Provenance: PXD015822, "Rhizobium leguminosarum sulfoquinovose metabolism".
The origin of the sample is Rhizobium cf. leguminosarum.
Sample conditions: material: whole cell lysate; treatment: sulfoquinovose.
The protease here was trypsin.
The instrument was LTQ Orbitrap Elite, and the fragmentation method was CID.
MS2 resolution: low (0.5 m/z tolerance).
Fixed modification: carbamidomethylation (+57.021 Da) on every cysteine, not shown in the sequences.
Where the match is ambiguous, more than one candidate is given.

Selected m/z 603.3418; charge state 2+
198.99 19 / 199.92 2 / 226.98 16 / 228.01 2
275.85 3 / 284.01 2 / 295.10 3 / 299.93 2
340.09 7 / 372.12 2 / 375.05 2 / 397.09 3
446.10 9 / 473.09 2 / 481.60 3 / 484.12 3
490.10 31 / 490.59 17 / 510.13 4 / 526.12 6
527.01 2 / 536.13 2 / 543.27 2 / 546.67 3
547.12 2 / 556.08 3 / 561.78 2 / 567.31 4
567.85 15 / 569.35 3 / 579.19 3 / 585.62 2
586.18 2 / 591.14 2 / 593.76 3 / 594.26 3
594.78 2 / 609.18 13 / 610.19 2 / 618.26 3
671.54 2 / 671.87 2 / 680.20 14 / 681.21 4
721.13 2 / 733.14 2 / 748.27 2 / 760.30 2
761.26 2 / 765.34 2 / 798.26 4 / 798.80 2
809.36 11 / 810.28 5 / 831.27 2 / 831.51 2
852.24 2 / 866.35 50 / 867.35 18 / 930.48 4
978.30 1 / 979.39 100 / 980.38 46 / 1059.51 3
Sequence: LIIGEAYAVEK
Conf.: 0.99
Other possibilities: none found
Theoretical neutral mass: 1204.6703 Da
Backbone bonds with an ion: 10 of 10
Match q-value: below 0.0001
Precursor neutral mass: 1204.669 Da
Residues whose order the peaks leave open: none
Peak annotations:
375.05: y3 +VEK
446.10: y4 +A
609.18: y5 +Y
680.20: y6 +A
809.36: y7 +E
866.35: y8 +G
979.39: y9 +I
490.10: y9 2+
546.67: y10 2+ +I
226.98: b2 +LI
340.09: b3 +I
397.09: b4 +G
526.12: b5 +E
760.30: b7 +AY
831.27: b8 +A
930.48: b9 +V
1059.51: b10 +E
591.14: y5-H2O
579.19: b6-H2O
198.99: a2
594.26: parent-H2O 2+
527.01: b5 iso1
610.19: y5 iso1
681.21: y6 iso1
810.28: y7 iso1
867.35: y8 iso1
980.38: y9 iso1